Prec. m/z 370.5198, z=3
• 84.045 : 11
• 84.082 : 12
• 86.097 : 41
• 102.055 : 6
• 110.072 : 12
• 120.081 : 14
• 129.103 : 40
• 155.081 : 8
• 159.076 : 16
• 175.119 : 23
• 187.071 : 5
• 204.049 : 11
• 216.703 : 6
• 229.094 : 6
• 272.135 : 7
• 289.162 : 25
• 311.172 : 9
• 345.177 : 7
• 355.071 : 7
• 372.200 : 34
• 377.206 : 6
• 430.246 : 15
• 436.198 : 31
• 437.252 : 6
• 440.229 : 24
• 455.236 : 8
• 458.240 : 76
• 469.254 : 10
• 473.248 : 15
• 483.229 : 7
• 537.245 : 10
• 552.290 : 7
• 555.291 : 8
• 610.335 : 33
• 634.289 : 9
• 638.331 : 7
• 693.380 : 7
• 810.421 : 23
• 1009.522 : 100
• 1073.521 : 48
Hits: {"EAKFPTM(ox)NR": 0.99}
Mods: oxidation on M7 | Formula: C47H76N14O15S | Calculated monoisotopic mass: 1108.5335 Da | Error: +3.6 ppm | Share of listed intensity explained: 39% | Backbone bonds with an ion: 5 of 8 | Protein: Protein kinase C delta type (PRKCD, Q05655) | Residues: 136-144 | Observed mass: 1108.538 Da | Order taken from the database: E1-A2, K3-P5
Peak labels: 84.045 -> immonium E-H2O, 84.082 -> immonium K-NH3, 102.055 -> a(1), 120.081 -> immonium F, 175.119 -> y(1), 272.135 -> y(2)-NH3, 289.162 -> y(2), 311.172 -> b(3)-H2O, 372.200 -> y(3)-CH4SO, 436.198 -> y(3), 455.236 -> y(7)++, 458.240 -> b(4)-H2O, 473.248 -> y(4)-CH4SO, 537.245 -> y(4), 555.291 -> b(5)-H2O

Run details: Source species: Homo sapiens. Sample conditions: extract: MHC class I immunoprecipitated peptides. Protease treatment was omitted before the peptides were measured. Instrument for these spectra: orbitrap.